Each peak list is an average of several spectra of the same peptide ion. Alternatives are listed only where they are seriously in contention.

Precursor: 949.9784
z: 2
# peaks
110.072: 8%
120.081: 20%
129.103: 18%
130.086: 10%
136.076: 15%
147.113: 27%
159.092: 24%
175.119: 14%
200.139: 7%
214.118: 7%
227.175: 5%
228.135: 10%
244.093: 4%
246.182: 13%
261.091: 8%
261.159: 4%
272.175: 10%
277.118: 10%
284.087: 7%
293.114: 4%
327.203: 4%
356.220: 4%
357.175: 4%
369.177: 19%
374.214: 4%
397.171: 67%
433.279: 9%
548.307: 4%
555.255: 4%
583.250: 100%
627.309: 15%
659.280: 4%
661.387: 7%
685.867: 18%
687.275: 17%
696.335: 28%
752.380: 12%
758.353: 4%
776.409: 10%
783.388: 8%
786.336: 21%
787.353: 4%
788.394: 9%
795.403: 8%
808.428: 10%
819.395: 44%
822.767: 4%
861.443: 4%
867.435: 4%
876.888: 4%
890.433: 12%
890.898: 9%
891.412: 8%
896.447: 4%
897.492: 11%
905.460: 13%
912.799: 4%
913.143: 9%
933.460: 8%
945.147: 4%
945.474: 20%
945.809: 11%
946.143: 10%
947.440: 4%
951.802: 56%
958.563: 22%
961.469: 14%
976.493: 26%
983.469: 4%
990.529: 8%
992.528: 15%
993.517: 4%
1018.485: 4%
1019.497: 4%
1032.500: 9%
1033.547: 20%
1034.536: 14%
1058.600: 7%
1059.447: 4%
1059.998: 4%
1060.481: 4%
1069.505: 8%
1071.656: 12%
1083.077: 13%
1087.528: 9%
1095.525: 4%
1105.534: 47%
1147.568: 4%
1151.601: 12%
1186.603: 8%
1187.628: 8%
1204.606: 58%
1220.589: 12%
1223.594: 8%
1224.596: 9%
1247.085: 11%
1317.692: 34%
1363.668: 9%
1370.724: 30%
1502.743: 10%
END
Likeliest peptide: E[-18.0106]NGLWIVEAEDIDTGKK [very strong]
Mods: cyclisation to pyroglutamate on E1; Chemical formula: C84H131N21O29; Monoisotopic mass: 1897.9422 Da; Backbone bonds with an ion: 11 of 16; Order not shown by the fragments: E1-L4, T14-K16
Annotated peaks:
* 147.11 = y1
* 433.28 = y4
* 548.31 = y5
* 661.39 = y6
* 776.41 = y7
* 905.46 = y8
* 976.49 = y9
* 1105.53 = y10
* 1204.61 = y11
* 1317.69 = y12
* 752.38 = y13++
* 129.10 = y1-H2O
* 130.09 = y1-NH3
* 1087.53 = y10-H2O
* 1186.60 = y11-H2O
* 159.09 = immonium W

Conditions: The sample material stems from Escherichia coli. The spectra were recorded with HCD fragmentation.